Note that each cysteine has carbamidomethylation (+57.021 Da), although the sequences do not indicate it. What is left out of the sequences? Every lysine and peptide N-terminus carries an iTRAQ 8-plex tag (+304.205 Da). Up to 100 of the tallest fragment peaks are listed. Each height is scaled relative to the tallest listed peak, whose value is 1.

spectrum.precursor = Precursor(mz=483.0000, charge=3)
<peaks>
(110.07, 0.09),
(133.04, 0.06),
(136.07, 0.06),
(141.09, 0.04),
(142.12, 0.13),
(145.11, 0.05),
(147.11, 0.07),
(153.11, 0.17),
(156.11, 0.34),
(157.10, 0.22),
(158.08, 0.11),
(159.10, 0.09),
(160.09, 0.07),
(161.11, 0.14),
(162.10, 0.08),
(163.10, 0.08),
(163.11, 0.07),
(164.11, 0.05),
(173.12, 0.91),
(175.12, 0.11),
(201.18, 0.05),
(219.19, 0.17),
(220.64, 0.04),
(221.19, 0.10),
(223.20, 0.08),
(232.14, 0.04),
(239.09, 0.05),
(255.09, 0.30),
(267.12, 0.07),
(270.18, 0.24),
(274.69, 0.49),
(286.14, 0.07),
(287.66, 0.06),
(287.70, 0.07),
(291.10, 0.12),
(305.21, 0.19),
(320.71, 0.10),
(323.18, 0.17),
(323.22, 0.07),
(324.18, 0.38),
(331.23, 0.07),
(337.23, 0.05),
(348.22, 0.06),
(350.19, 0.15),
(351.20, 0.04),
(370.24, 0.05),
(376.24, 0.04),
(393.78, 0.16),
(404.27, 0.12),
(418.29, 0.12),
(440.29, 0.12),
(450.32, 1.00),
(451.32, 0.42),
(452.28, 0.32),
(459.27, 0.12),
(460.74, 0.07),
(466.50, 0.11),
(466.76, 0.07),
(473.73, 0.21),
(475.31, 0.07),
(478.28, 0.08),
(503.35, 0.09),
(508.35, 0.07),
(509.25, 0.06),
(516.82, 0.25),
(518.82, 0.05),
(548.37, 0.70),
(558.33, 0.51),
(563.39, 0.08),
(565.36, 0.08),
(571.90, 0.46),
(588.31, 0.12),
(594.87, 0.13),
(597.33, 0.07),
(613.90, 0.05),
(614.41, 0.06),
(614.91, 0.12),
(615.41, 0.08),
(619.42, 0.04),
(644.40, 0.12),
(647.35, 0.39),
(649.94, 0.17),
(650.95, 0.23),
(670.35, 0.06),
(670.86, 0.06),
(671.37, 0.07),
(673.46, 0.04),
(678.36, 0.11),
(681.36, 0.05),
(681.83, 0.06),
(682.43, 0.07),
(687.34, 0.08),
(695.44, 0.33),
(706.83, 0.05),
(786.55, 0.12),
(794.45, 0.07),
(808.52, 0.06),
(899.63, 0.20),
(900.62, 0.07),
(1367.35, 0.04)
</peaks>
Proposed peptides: {"RVLILPK": "moderate, 75%"}
What each peak is:
451.32 y1+ +K
548.37 y2+ +P
274.69 y2++
331.23 y3++ +L
673.46 b3+ +RVL
337.23 b3++
786.55 b4+ +I
393.78 b4++
899.63 b5+ +L
450.32 b5++
305.21 tag ion

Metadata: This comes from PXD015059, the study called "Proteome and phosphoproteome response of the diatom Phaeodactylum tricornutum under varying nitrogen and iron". Organism(s): Phaeodactylum tricornutum. The sample: material: cells. Protease used: trypsin. Spectrometer: LTQ Orbitrap Velos.